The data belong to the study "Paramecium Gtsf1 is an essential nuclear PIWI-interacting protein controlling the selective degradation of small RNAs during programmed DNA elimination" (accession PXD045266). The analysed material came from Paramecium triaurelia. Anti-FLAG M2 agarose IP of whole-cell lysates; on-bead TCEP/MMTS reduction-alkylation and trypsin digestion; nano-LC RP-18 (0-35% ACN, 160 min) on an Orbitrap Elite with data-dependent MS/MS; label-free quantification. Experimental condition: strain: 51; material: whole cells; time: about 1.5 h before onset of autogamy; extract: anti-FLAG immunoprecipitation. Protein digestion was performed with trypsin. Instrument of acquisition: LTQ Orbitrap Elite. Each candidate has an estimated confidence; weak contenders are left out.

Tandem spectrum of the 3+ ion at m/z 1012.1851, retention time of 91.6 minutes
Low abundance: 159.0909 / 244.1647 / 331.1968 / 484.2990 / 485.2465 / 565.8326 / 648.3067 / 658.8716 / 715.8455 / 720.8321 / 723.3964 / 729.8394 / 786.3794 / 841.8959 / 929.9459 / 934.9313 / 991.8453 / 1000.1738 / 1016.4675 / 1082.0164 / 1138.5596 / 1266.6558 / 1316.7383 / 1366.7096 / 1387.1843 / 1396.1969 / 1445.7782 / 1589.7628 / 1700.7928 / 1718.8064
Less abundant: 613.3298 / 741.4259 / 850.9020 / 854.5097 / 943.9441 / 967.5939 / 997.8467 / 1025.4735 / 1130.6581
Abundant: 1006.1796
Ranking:
  FDVFEKQVLPLVEC[+45.9877]NQNLIQQNELK - about even
Measured neutral mass: 3033.533 Da
Identified fragments: {"1718.8064": "y14", "1316.7383": "b11", "658.8716": "b11^2", "1025.4735": "b17^2", "1082.0164": "b18^2", "1138.5596": "b19^2", "1266.6558": "b21^2", "613.3298": "y5-18", "1700.7928": "y14-18", "850.9020": "y14-18^2", "1016.4675": "b17-18^2", "1006.1796": "parent-18^3"}